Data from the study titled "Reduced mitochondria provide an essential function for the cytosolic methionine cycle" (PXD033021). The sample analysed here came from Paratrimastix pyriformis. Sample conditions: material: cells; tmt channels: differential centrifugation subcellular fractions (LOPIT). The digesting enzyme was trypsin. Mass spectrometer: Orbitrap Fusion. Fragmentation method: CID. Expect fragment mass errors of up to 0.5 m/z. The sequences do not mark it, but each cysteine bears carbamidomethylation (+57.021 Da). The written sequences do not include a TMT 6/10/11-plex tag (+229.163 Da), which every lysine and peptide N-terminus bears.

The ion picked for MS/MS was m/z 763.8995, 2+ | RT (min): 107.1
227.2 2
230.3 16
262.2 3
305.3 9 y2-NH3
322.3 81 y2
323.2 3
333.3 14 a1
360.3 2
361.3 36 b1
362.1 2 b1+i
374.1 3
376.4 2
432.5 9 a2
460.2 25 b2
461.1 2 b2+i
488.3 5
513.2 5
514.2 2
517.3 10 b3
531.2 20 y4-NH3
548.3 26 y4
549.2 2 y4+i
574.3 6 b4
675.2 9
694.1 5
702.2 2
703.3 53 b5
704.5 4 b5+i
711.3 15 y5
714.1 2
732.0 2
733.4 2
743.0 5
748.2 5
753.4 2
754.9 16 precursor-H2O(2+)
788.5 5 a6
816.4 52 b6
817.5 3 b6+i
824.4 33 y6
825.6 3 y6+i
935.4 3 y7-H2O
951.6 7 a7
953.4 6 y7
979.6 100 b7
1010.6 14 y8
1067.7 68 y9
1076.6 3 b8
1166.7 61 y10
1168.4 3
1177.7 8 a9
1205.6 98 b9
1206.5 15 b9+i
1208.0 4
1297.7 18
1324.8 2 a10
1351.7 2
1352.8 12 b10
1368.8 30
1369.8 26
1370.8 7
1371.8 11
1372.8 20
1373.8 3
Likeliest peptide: MVGGEIYPEFR
Conf.: secure
Mods: only the fixed ones | Error: +2.8 ppm | Cleavages seen: 10 of 10 | Observed mass: 1525.784 Da | Residues the ladder does not order: none